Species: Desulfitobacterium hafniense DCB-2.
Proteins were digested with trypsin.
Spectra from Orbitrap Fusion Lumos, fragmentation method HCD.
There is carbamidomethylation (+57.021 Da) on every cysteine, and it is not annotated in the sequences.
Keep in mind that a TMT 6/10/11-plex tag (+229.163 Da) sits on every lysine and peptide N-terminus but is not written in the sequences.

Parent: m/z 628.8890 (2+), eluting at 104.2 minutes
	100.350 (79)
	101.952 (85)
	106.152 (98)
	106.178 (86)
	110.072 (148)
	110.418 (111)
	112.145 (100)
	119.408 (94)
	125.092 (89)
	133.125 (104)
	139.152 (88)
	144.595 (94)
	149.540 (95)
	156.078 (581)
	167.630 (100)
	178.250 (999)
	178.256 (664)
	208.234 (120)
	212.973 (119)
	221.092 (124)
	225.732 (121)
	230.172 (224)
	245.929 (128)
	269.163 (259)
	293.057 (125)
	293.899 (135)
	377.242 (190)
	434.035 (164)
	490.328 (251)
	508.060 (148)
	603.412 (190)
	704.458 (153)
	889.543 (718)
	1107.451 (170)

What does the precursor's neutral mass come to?
Take the m/z, subtract 1.00728, multiply what remains by 2, and you get 1255.763 Da.

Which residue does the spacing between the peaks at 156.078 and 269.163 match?
Subtraction gives 113.085, which matches the residue mass of leucine or isoleucine (L/I) (113.084).

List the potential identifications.
#1 FLLTQGVLH | very strong

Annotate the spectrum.
110.072 immonium H, 156.078 y1, 230.172 whole tag, 269.163 y2, 377.242 b1, 490.328 b2, 603.412 b3, 704.458 b4, 889.543 b6

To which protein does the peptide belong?
Alanine--tRNA ligase (alaS, Q24UT2), residues 534 to 542.

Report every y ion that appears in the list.
y1 and y2.

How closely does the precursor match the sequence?
The computed m/z is 628.8819; the error is therefore +11.4 ppm.